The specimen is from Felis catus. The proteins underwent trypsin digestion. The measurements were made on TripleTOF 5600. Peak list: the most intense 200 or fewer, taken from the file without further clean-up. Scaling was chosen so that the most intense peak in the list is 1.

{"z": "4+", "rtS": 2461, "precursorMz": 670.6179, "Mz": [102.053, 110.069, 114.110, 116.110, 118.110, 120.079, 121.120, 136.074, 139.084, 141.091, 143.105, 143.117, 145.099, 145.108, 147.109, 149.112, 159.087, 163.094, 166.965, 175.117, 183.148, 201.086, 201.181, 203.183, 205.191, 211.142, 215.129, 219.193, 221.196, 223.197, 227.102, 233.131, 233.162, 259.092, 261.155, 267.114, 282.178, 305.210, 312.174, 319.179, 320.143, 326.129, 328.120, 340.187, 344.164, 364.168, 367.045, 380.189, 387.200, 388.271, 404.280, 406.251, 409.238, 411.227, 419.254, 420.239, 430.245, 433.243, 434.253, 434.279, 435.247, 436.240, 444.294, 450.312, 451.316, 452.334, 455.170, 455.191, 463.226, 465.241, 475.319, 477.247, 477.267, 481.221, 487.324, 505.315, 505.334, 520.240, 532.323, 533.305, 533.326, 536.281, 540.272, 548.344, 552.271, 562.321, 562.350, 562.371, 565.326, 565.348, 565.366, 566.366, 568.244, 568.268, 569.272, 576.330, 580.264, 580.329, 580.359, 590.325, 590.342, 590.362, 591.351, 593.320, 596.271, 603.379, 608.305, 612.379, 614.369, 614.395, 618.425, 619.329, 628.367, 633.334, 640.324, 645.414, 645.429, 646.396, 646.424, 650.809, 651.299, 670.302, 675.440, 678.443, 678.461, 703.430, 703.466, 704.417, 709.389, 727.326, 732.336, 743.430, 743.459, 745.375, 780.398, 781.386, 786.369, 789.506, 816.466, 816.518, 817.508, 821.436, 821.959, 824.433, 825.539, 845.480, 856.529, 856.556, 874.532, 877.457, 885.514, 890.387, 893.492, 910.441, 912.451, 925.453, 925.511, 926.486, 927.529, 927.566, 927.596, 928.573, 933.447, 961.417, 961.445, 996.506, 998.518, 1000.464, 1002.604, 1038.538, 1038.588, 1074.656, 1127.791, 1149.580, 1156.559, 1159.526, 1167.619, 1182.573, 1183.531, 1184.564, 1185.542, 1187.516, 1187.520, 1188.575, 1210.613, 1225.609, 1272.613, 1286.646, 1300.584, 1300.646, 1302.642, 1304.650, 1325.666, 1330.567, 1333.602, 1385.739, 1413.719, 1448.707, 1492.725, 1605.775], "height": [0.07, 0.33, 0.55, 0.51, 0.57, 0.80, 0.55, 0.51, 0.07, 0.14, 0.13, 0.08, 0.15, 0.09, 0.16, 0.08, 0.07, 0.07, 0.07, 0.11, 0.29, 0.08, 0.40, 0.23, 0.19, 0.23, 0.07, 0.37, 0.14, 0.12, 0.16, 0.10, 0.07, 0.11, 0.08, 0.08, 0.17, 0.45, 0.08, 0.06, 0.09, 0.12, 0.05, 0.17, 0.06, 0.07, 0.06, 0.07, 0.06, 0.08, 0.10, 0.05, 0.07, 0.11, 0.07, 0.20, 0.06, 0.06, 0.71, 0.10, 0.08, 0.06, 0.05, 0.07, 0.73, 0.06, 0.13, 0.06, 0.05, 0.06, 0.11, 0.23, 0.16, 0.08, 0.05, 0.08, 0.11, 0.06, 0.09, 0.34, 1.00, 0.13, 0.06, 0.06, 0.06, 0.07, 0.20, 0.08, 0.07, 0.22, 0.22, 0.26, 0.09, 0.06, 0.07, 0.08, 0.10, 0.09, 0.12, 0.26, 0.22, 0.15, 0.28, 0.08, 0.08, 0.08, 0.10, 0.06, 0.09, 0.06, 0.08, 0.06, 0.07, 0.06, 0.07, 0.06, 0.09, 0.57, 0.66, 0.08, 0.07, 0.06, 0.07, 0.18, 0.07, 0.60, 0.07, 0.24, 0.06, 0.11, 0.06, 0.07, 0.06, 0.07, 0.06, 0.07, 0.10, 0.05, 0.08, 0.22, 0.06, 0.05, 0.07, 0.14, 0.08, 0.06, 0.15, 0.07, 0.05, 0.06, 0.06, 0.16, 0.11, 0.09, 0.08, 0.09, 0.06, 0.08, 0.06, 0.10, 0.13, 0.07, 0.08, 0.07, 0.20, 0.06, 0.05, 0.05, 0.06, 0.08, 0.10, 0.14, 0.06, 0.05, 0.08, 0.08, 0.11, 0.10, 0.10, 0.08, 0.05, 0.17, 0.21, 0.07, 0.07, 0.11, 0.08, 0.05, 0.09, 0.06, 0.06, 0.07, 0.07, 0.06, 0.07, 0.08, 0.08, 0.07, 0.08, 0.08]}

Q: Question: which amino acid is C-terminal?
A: It is lysine (K).

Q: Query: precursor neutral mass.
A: Result 2678.442 Da; calc: (m/z − 1.00728) × 4.

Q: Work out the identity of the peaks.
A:
533.326 b2
451.316 y1
434.253 b1
118.110 tag reporter
646.396 b3
121.120 tag reporter
114.110 tag reporter
116.110 tag reporter
305.210 cleaved tag
110.069 Imm-H
562.350 y2-H2O
282.178 internal PLA
856.529 b5
824.433 y4
1074.656 b7
927.596 b6
455.170 internal GMHE
580.359 y2
326.129 internal GMH
1167.619 y7
505.334 a2
912.451 y13(2+)
618.425 a3
1492.725 y10
380.189 internal HEI
1304.650 y8
743.459 b4
709.389 y3
1286.646 y8-H2O
821.436 b12(2+)
1149.580 y7-H2O

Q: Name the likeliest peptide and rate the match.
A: (+304.21)-EVLPLAFLGMHEITDEEK(+304.21) (99%)

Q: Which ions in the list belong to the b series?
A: b1, b2, b3, b4, b5, b6, b7 and b12.

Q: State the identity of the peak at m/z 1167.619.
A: m/z 1167.619 represents y7, namely the last 7 residues (EITDEEK), charge 1+.

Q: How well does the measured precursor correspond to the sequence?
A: The mass error is -1.0 ppm, as the calculated m/z is 670.6185.

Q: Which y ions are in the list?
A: y1, y2, y3, y4, y7, y8, y10 and y13.